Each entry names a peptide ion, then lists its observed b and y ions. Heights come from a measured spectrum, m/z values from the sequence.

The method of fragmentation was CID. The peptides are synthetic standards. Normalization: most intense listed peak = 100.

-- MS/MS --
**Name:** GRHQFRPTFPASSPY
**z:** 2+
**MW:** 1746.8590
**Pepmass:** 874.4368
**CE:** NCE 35
ProductMz	INTENSITY (%)	label
279.134	45.7	y(2)
351.189	8.6	b(3)
366.166	11.4	y(3)
479.247	8.6	b(4)
490.762	5.7	b(8)++
564.297	17.1	b(9)++
612.823	8.6	b(10)++
621.288	62.8	y(6)
626.316	25.7	b(5)
635.317	5.7	y(11)++
648.341	28.6	b(11)++
691.857	20.0	b(12)++
699.346	2.9	y(12)++
735.373	45.7	b(13)++
768.356	37.1	y(7)
782.417	65.7	b(6)
783.900	62.8	b(14)++
845.926	11.4	y(14)++
966.457	31.4	y(9)
1122.558	22.9	y(10)
1127.586	14.3	b(9)
1269.626	31.4	y(11)
1397.685	25.7	y(12)
1534.744	100.0	y(13)

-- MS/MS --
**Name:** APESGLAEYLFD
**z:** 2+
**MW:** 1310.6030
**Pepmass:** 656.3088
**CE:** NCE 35
ProductMz	INTENSITY (%)	label
281.113	25.5	y(2)
394.197	3.9	y(3)
555.277	23.5	b(6)
557.261	35.3	y(4)
626.314	17.7	b(7)
686.303	9.8	y(5)
755.357	39.2	b(8)
757.340	23.5	y(6)
918.420	19.6	b(9)
1014.478	3.9	y(9)
1031.504	100.0	b(10)
1178.573	5.9	b(11)

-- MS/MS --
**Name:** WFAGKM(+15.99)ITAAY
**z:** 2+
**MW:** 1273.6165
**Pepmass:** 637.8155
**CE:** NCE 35
ProductMz	INTENSITY (%)	label
182.081	2.0	y(1)
253.118	6.0	y(2)
295.658	7.0	b(5)++
324.155	2.0	y(3)
334.155	6.0	b(2)
405.192	4.0	b(3)
425.203	3.0	y(4)
476.241	2.0	b(8)++
511.760	18.0	b(9)++
538.287	16.0	y(5)
547.279	100.0	b(10)++
590.309	1.0	b(5)
850.428	6.0	b(7)
870.439	4.0	y(8)
941.476	14.0	y(9)
951.476	7.0	b(8)
1022.513	10.0	b(9)
1093.550	9.0	b(10)

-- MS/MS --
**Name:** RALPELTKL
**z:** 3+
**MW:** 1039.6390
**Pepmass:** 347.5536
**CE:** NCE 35
ProductMz	INTENSITY (%)	label
132.102	5.0	y(1)
219.645	11.0	b(4)++
228.146	7.0	b(2)
237.668	14.0	y(4)++
260.197	2.0	y(2)
284.166	24.0	b(5)++
302.189	5.0	y(5)++
341.230	100.0	b(3)
361.245	19.0	y(3)
391.232	2.0	b(7)++
407.258	3.0	y(7)++
442.776	4.0	y(8)++
455.279	10.0	b(8)++
474.329	35.0	y(4)
567.325	17.0	b(5)
603.371	3.0	y(5)

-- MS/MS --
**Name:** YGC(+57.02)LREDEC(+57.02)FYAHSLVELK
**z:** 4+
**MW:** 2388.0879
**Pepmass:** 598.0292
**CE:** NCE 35
ProductMz	INTENSITY (%)	label
221.092	3.0	b(2)
260.197	13.0	y(2)
381.123	5.0	b(3)
413.245	4.0	y(7)++
447.692	5.0	b(7)++
448.764	3.0	y(8)++
456.232	2.0	y(11)+++
488.308	2.0	y(4)
494.207	1.0	b(4)
499.247	2.0	y(12)+++
512.214	2.0	b(8)++
530.295	6.0	y(9)++
567.898	6.0	b(13)+++
580.603	6.0	y(14)+++
603.830	2.0	y(10)++
632.637	11.0	y(15)+++
634.603	2.0	b(15)+++
650.308	1.0	b(5)
665.763	4.0	b(10)++
667.626	3.0	b(16)+++
670.331	33.0	y(16)+++
683.845	13.0	y(11)++
688.424	6.0	y(6)
710.640	7.0	b(17)+++
723.675	36.0	y(17)+++
742.682	100.0	y(18)+++
747.295	2.0	b(11)++
748.366	7.0	y(12)++
779.350	2.0	b(6)
782.813	3.0	b(12)++
805.880	4.0	y(13)++
825.483	3.0	y(7)
870.401	2.0	y(14)++
894.377	2.0	b(7)
896.520	3.0	y(8)
951.401	8.0	b(15)++
1000.935	8.0	b(16)++
1023.420	1.0	b(8)
1065.456	3.0	b(17)++

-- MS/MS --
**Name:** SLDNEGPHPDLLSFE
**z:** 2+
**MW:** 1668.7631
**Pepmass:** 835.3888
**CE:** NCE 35
ProductMz	INTENSITY (%)	label
295.129	38.0	y(2)
316.150	5.0	b(3)
382.161	24.0	y(3)
425.688	1.0	b(8)++
430.193	4.0	b(4)
479.237	1.0	y(8)++
495.245	10.0	y(4)
556.275	1.0	y(10)++
559.236	22.0	b(5)
588.270	3.0	b(11)++
608.329	6.0	y(5)
616.257	3.0	b(6)
620.796	2.0	y(11)++
644.812	3.0	b(12)++
677.817	9.0	y(12)++
688.328	13.0	b(13)++
713.310	3.0	b(7)
723.356	2.0	y(6)
735.331	32.0	y(13)++
761.862	65.0	b(14)++
791.873	4.0	y(14)++
820.409	16.0	y(7)
850.369	14.0	b(8)
947.422	2.0	b(9)
957.468	4.0	y(8)
1054.520	14.0	y(9)
1062.449	14.0	b(10)
1111.542	66.0	y(10)
1175.533	32.0	b(11)
1240.584	9.0	y(11)
1288.617	100.0	b(12)
1354.627	8.0	y(12)
1375.649	50.0	b(13)
1469.654	9.0	y(13)
1522.717	3.0	b(14)

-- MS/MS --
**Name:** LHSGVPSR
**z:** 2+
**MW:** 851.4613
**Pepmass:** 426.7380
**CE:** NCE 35
ProductMz	INTENSITY (%)	label
251.150	78.7	b(2)
338.182	8.0	b(3)
339.682	2.7	b(7)++
359.204	10.7	y(3)
370.196	32.0	y(7)++
395.204	1.3	b(4)
494.272	8.0	b(5)
515.294	18.7	y(5)
602.326	100.0	y(6)

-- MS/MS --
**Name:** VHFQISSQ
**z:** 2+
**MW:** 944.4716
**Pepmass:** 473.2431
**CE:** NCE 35
ProductMz	INTENSITY (%)	label
147.076	18.0	y(1)
234.108	28.0	y(2)
237.135	7.0	b(2)
321.140	55.0	y(3)
356.692	3.0	b(6)++
384.203	4.0	b(3)
400.208	4.0	b(7)++
423.709	24.0	y(7)++
434.225	18.0	y(4)
512.262	21.0	b(4)
562.283	3.0	y(5)
625.346	100.0	b(5)
709.352	8.0	y(6)
712.378	44.0	b(6)
799.410	30.0	b(7)

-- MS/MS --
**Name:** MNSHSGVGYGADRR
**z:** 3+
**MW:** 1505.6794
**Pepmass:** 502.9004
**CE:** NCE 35
ProductMz	INTENSITY (%)	label
166.114	26.0	y(2)++
175.119	6.0	y(1)
223.627	5.0	y(3)++
246.091	11.0	b(2)
259.146	1.0	y(4)++
287.656	2.0	y(5)++
307.621	2.0	b(6)++
331.220	10.0	y(2)
333.123	8.0	b(3)
357.155	2.0	b(7)++
369.188	3.0	y(6)++
385.666	1.0	b(8)++
397.699	4.0	y(7)++
446.247	7.0	y(3)
447.233	7.0	y(8)++
467.198	11.0	b(9)++
470.182	8.0	b(4)
475.744	28.0	y(9)++
495.709	5.0	b(10)++
517.284	2.0	y(4)
519.260	27.0	y(10)++
531.227	2.0	b(11)++
557.214	7.0	b(5)
574.306	5.0	y(5)
587.789	58.0	y(11)++
588.741	8.0	b(12)++
614.235	4.0	b(6)
631.305	100.0	y(12)++
666.791	5.0	b(13)++
688.327	68.0	y(13)++
713.304	3.0	b(7)
770.325	1.0	b(8)
933.388	1.0	b(9)
1061.447	1.0	b(11)
1176.474	11.0	b(12)

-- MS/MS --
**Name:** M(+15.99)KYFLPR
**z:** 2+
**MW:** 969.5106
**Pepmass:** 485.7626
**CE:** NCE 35
ProductMz	INTENSITY (%)	label
175.119	10.0	y(1)
272.172	22.0	y(2)
276.138	24.0	b(2)
348.197	1.0	y(5)++
350.180	3.0	b(5)++
385.256	20.0	y(3)
412.245	5.0	y(6)++
439.201	29.0	b(3)
532.324	66.0	y(4)
586.269	7.0	b(4)
695.388	100.0	y(5)
699.353	11.0	b(5)
796.406	2.0	b(6)
823.482	2.0	y(6)

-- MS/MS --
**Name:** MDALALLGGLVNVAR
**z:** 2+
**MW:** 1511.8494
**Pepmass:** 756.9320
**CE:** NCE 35
ProductMz	INTENSITY (%)	label
246.156	3.0	y(2)
318.112	3.0	b(3)
345.224	2.0	y(3)
431.196	2.0	b(4)
449.777	1.0	y(9)++
459.267	24.0	y(4)
502.233	5.0	b(5)
506.319	1.0	y(10)++
541.838	2.0	y(11)++
558.336	20.0	y(5)
598.380	6.0	y(12)++
615.317	19.0	b(6)
633.898	5.0	y(13)++
671.420	36.0	y(6)
691.412	5.0	y(14)++
728.401	100.0	b(7)
785.423	86.0	b(8)
842.444	8.0	b(9)
898.547	24.0	y(9)
955.528	15.0	b(10)
1011.631	14.0	y(10)
1054.597	18.0	b(11)
1082.668	10.0	y(11)
1168.639	3.0	b(12)
1195.752	1.0	y(12)
1266.789	2.0	y(13)
1267.708	8.0	b(13)
1338.745	4.0	b(14)

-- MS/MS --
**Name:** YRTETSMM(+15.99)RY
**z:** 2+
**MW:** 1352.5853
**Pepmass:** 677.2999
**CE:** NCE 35
ProductMz	INTENSITY (%)	label
320.172	6.9	b(2)
338.182	4.6	y(2)
421.219	3.4	b(3)
485.218	1.1	y(3)
508.712	2.3	b(8)++
550.262	21.8	b(4)
586.763	43.7	b(9)++
595.768	100.0	y(9)++
616.258	5.7	y(4)
651.310	4.6	b(5)
703.290	3.4	y(5)
738.342	3.4	b(6)
804.338	13.8	y(6)
869.382	17.2	b(7)
933.380	3.4	y(7)
1016.418	5.7	b(8)
1034.428	13.8	y(8)

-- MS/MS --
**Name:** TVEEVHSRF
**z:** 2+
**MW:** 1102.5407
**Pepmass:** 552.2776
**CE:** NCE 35
ProductMz	INTENSITY (%)	label
166.086	1.0	y(1)
201.123	23.0	b(2)
273.643	3.0	y(4)++
322.187	10.0	y(2)
323.177	4.0	y(5)++
330.166	10.0	b(3)
387.698	7.0	y(6)++
391.688	2.0	b(7)++
409.219	50.0	y(3)
452.220	100.0	y(7)++
459.209	24.0	b(4)
469.738	82.0	b(8)++
501.754	18.0	y(8)++
546.278	73.0	y(4)
558.277	2.0	b(5)
645.347	36.0	y(5)
695.336	22.0	b(6)
774.389	34.0	y(6)
782.368	5.0	b(7)
903.432	78.0	y(7)
938.469	1.0	b(8)